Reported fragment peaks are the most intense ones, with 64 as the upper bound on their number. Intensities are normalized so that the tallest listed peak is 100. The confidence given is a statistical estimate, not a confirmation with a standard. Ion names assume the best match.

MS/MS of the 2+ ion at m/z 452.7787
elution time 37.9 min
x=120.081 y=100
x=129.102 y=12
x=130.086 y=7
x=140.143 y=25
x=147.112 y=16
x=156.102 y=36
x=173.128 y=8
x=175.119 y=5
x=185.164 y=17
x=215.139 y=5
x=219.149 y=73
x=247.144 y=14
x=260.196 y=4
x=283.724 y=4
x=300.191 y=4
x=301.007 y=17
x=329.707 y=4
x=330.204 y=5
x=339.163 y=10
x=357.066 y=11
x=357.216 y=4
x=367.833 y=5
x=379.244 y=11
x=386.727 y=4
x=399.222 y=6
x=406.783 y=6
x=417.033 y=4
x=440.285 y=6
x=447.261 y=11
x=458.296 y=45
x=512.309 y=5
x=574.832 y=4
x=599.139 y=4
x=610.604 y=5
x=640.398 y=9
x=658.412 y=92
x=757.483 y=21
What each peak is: y1 = 147.11; y2 = 260.20; y4 = 458.30; y5 = 658.41; y5(2+) = 329.71; y6 = 757.48; y6(2+) = 379.24; b2 = 247.14; b3 = 447.26; y1-H2O = 129.10; y1-NH3 = 130.09; y4-H2O = 440.29; y5-H2O = 640.40; a2 = 219.15; internal TL = 215.14; internal VK[+72.0211] = 300.19; internal K[+72.0211]PT = 399.22; internal K[+72.0211]PTL = 512.31; imm. F = 120.08
Best match: FVK[+72.0211]PTLK (0.90)
Modifications: lactylation on K3
Chemical formula: C44H73N9O11
Mass error: -0.1 ppm
Explained intensity: 72%
Observed mass: 903.543 Da

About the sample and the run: Sample species: Frankliniella sp. BIOUG14947-G11. Sample conditions: material: whole insect; extract: anti-lactyllysine immunoaffinity enrichment. Digest: trypsin. Mass spectrometer: Q Exactive HF. Fragmentation method: HCD.